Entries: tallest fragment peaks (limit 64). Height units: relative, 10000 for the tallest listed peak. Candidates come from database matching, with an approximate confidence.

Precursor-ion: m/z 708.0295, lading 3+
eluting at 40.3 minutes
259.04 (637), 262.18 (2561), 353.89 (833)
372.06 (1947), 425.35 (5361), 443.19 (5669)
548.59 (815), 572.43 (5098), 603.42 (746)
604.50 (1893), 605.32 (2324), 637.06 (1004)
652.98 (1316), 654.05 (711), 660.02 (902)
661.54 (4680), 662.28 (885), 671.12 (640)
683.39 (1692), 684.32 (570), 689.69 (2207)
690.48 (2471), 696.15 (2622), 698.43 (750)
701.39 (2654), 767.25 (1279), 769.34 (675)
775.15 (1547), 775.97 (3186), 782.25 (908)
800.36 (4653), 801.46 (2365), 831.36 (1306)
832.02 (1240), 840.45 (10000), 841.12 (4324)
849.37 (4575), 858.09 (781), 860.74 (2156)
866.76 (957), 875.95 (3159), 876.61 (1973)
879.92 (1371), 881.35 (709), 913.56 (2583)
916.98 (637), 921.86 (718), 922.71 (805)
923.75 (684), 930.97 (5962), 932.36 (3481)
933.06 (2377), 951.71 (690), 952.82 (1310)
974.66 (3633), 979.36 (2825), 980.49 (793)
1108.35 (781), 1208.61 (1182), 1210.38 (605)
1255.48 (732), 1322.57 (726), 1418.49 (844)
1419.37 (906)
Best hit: [+42.0106]-SELAPEINEALIVEFYSR, very likely, 85%
Elemental formula: C96H148N22O32; Monoisotopic mass: 2121.0630 Da; Precursor mass error: +1.7 ppm; Explained intensity: 55%; Species: Bacillus subtilis
Fragment annotation:
ion	m/z
b2	259.04
y2	262.18
b3	372.06
y3	425.35
b4	443.19
y4	572.43
b12-H2O^2	652.98
y11^2	671.12
y5-H2O	683.39
y5	701.39
b14^2	775.97
y6	800.36
y6+i	801.46
y14^2	840.45
b15^2	849.37
y15^2	875.95
y7	913.56
b16^2	930.97
y16^2	932.36
b17^2	974.66

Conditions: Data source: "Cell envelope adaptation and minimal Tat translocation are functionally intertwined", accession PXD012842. The sample was sourced from Bacillus subtilis subsp. subtilis. Proteolysis was carried out with trypsin. MS instrument: LTQ Orbitrap | fragmentation: CID. MS2 resolution: low (0.5 m/z tolerance).